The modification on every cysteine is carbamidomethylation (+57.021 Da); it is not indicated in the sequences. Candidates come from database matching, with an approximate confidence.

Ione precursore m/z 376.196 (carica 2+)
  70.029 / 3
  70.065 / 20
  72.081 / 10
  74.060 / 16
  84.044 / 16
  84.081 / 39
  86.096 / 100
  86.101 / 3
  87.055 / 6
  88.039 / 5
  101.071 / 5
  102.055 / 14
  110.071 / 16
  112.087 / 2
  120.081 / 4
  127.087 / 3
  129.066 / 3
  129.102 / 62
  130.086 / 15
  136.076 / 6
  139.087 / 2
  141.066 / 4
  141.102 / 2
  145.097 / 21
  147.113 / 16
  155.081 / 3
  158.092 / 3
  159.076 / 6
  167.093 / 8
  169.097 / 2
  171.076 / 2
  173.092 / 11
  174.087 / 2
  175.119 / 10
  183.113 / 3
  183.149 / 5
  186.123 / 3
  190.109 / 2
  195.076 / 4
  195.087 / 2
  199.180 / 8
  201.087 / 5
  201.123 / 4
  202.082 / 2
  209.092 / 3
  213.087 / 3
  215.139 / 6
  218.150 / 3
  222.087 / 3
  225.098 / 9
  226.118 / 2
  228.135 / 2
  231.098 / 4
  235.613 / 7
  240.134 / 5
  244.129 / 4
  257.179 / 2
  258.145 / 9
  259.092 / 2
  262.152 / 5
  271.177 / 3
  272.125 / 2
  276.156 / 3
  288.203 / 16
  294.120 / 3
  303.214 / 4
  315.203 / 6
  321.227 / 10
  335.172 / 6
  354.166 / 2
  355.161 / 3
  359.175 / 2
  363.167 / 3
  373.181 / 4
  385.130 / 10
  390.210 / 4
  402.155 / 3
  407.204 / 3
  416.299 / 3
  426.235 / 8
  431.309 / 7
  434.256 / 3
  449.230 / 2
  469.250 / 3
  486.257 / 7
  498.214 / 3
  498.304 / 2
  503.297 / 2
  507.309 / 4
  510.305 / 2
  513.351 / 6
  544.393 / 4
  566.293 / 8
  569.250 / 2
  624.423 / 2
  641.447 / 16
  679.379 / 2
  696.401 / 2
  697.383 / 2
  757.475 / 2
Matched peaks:
immonium L/I 86.096
a1 74.060
y2 288.203
y1 175.119
b2 159.076
b2-H2O 141.066
y1-NH3 158.092
y2-NH3 271.177
immonium R-NH3 112.087
Suggested sequence: TGSAM[Oxidation]IR, 90%
Mods: oxidation on M5; Explained intensity: 22%; Bond coverage: 3 of 6; Precursor neutral mass: 750.377 Da

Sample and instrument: The specimen is from Borreliella burgdorferi. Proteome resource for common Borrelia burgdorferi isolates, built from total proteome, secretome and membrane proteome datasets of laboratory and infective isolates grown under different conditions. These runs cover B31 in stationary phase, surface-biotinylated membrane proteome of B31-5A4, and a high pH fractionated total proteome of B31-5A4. Sample conditions: run type: fraction series; strain: B31-5A4; extract: total proteome, high pH reversed-phase fractionation; fraction: fraction 9.